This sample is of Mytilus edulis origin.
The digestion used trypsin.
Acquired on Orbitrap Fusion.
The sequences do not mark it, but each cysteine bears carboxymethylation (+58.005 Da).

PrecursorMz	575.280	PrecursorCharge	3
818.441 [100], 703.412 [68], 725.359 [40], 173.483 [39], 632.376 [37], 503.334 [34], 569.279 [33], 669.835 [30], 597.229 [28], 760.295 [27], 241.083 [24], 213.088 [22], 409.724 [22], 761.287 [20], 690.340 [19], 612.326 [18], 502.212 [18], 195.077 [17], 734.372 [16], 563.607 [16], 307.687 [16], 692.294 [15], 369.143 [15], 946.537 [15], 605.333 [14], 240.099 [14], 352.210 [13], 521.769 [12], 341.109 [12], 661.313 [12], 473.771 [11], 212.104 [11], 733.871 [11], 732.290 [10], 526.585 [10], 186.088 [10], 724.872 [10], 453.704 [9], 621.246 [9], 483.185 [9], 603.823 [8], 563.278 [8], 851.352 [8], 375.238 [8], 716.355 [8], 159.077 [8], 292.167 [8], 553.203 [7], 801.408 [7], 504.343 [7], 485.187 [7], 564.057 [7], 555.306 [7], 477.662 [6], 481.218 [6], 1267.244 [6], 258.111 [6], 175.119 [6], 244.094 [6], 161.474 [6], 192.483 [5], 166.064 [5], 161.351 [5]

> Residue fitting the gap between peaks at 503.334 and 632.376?
Subtraction gives 129.042, which matches the residue mass of glutamate (E) (129.043).

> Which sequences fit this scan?
  QEQDNYKN[Deamidated]AESLRK (prob. 0.99)

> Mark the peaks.
b2-18 at 240.10, b2-17 at 241.08, internal-QD at 244.09, b2 at 258.11, internal-YK at 292.17, y5-18^2 at 307.69, y6^2 at 352.21, b3-17 at 369.14, y7^2 at 409.72, b7^2 at 453.70, y8^2 at 473.77, b4-18 at 483.19, b8-18^2 at 502.21, y4 at 503.33, y9^2 at 555.31, precursor-18^3 at 569.28, b5-18 at 597.23, y10^2 at 612.33, y5 at 632.38, y11^2 at 669.84, y6 at 703.41, y12-17^2 at 725.36, y12^2 at 733.87, y12^2 iso1 at 734.37, b6-18 at 760.30, y7-17 at 801.41, y7 at 818.44, y8 at 946.54